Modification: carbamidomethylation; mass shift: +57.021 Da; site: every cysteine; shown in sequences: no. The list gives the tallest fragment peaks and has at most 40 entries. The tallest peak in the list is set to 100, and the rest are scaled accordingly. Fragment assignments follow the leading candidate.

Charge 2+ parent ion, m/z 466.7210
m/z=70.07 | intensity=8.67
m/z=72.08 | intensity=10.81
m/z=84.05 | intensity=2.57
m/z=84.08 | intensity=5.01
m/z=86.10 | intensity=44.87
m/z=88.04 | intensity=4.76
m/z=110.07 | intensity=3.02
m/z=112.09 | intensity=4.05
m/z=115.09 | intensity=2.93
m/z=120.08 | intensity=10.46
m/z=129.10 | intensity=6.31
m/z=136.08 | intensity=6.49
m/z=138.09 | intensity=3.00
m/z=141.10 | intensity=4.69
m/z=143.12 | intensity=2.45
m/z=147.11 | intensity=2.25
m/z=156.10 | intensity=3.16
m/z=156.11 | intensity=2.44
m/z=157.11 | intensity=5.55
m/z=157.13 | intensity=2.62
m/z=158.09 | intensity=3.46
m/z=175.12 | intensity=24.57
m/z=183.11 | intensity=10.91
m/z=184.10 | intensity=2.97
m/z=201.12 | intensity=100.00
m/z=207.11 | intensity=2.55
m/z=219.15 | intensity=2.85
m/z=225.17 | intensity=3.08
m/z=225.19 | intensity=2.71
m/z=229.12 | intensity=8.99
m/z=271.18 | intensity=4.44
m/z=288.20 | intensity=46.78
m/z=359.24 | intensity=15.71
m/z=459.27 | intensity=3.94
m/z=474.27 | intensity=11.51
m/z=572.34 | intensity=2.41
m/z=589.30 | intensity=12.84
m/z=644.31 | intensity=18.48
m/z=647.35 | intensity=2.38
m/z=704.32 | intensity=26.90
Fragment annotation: y(1) = 175.12, y(2) = 288.20, y(3) = 359.24, y(4) = 474.27, y(5) = 589.30, y(6) = 704.32, b(2) = 229.12, y(1)-H2O = 157.11, y(1)-NH3 = 158.09, y(2)-NH3 = 271.18, a(1) = 88.04, a(2) = 201.12, imm. L/I = 86.10, imm. R-NH3 = 112.09
Interpretation: DLDDDALR (99%)
Formula: C37H61N11O17
Intensity explained: 71%
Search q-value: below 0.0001
Residues whose order the peaks leave open: D1-L2

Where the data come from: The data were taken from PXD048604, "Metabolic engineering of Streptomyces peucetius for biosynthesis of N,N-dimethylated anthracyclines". The sample under study is from Streptomyces peucetius subsp. caesius. Enzyme used for proteolysis: trypsin. Mass spectrometer Q Exactive HF, fragmentation HCD.